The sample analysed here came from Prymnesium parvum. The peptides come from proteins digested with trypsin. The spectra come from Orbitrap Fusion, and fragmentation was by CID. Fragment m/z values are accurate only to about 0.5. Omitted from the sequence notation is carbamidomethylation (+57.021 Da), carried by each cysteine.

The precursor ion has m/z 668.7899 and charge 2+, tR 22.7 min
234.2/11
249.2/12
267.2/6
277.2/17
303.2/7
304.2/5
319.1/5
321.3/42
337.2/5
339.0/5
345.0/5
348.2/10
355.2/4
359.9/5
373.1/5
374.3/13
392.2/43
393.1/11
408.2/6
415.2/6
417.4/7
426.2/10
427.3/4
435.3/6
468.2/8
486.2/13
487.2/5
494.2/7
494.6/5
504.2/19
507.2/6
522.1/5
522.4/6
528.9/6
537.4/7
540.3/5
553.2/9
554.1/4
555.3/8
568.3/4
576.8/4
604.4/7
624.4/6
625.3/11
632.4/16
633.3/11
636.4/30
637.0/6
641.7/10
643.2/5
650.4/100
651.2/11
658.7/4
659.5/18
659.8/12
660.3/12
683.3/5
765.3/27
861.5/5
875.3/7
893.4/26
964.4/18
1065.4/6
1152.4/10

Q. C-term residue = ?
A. Arginine (R)

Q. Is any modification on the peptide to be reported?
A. The answer is no.

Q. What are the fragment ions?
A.
636.4,y5
765.3,y6
893.4,y7
964.4,y8
374.3,y6-H2O^2
659.8,prec-H2O^2
625.3,y11^2
1152.4,y10
426.2,b5-H2O
555.3,b6-NH3
875.3,y7-H2O
1065.4,y9
507.2,y4
683.3,b7-H2O
373.1,b4
576.8,y10^2
355.2,b4-H2O

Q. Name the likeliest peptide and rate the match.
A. SPSTAQEENSMR
Match confidence: 0.99